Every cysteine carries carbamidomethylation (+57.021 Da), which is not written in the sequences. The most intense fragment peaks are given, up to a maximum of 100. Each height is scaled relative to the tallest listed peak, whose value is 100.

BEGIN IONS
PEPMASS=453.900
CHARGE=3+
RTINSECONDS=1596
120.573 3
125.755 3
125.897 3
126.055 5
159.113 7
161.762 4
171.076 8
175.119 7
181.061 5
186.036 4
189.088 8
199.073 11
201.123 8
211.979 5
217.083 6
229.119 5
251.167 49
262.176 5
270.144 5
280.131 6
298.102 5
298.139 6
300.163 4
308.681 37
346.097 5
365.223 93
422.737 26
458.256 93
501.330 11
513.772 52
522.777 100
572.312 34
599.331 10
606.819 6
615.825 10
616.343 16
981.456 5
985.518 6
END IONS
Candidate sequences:
* Q(+0.98)SVEADIN(+0.98)GLRR, very high
Mods: deamidation on Q1 and deamidation on N8
Calculated monoisotopic mass: 1358.6790 Da
Share of listed intensity explained: 85%
Bond coverage: 9 of 11
Protein: Keratin, type I cytoskeletal 10 (KRT10, P13645)
Residues: 246-257
Stretches of unproven order: G9-R11
Explained peaks: 175.12 [y(1)+], 189.09 [a(2)+], 199.07 [b(2)-H2O+], 201.12 [int. VE-CO], 217.08 [b(2)+], 229.12 [int. VE], 251.17 [y(4)++], 298.14 [b(3)-H2O+], 308.68 [y(5)++], 365.22 [y(6)++], 422.74 [y(7)++], 458.26 [y(8)++], 501.33 [y(4)+], 513.77 [y(9)-H2O++], 522.78 [y(9)++], 572.31 [y(10)++], 599.33 [y(5)-NH3+], 606.82 [y(11)-H2O++], 615.83 [y(11)++]

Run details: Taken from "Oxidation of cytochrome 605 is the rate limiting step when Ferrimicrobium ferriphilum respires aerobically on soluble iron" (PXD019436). The origin of the sample is Ferrimicrobium acidiphilum DSM 19497. The sample: strain: DSM 19497; material: cells. Proteins were cut into peptides with trypsin. Setup: Orbitrap Fusion, HCD.